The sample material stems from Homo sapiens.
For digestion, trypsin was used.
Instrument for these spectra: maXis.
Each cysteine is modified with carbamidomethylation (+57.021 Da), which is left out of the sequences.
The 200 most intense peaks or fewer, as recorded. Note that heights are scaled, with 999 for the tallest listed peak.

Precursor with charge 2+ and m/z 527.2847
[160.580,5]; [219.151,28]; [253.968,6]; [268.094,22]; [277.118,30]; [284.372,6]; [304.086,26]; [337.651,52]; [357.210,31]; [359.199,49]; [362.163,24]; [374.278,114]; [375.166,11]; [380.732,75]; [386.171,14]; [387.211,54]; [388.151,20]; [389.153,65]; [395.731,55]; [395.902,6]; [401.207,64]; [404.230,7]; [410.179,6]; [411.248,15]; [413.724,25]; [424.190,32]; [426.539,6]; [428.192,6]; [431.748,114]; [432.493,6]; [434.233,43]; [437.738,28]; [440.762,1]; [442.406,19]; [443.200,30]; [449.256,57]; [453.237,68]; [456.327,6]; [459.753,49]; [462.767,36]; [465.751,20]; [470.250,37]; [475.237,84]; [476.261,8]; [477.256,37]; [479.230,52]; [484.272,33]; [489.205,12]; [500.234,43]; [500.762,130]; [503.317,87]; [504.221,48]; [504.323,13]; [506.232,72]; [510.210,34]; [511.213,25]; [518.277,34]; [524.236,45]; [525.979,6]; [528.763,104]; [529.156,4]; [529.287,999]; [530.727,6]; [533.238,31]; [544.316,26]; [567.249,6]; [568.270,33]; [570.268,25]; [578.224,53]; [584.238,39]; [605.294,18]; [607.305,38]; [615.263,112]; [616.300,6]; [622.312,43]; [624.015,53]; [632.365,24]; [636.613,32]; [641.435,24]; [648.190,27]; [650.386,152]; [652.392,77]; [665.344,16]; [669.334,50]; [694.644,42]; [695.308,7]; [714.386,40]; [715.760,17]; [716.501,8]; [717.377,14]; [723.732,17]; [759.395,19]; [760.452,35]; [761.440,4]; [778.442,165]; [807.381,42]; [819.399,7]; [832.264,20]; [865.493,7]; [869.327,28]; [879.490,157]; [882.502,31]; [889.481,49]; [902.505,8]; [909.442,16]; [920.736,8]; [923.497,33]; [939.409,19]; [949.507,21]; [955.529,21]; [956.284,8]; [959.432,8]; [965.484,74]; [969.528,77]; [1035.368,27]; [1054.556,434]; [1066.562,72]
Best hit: SSTQFEVKK
Conf.: 85%
Could also be: another sequence or form (prob. 15%)
Mods: none
Chemical formula: C46H76N12O16
Monoisotopic mass: 1052.5502 Da
Error: +4.4 ppm
Matched intensity: 13%
Bonds covered: 5 of 8
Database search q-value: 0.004
Residues whose order the peaks leave open: V7-K9
Ion assignments: y3 (374.278) | y4 (503.317) | y4 M+1 (504.323) | p-18^2 (518.277) | b5-18 (533.238) | y5 (650.386) | y6 (778.442) | y7 (879.490)